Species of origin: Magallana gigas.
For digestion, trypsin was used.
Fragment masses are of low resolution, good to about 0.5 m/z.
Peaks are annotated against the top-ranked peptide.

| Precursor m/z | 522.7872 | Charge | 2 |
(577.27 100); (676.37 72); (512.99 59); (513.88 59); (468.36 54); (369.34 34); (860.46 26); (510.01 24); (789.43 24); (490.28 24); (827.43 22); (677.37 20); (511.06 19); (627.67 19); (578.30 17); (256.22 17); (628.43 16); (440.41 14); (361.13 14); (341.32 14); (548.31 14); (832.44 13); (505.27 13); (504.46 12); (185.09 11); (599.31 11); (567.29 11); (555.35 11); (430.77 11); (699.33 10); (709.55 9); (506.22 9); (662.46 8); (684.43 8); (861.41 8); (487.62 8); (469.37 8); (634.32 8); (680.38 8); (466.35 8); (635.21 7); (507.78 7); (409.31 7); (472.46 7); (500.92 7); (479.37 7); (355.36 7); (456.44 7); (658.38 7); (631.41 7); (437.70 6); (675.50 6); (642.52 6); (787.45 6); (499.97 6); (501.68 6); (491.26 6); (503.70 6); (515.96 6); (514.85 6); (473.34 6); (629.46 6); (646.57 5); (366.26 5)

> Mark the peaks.
185.09: b2
256.22: b3
341.32: a4
361.13: y3
369.34: b4
430.77: y8++
468.36: b5
469.37: b5 isotope
490.28: y4
491.26: y4 isotope
555.35: b6
577.27: y5
578.30: y5 isotope
658.38: y6-H2O
676.37: y6
677.37: y6 isotope
684.43: b7
789.43: y7
860.46: y8
861.41: y8 isotope

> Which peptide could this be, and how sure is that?
ALALVSEEGR
Estimated confidence: 99%

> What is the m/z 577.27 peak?
The peak at m/z 577.27 is the ion y5, which here means the last 5 residues (SEEGR), charge 1+.

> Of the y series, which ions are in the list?
y3, y4, y5, y6, y7 and y8.

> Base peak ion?
m/z 577.27 is identified as y5, representing the last 5 residues (SEEGR), charge 1+.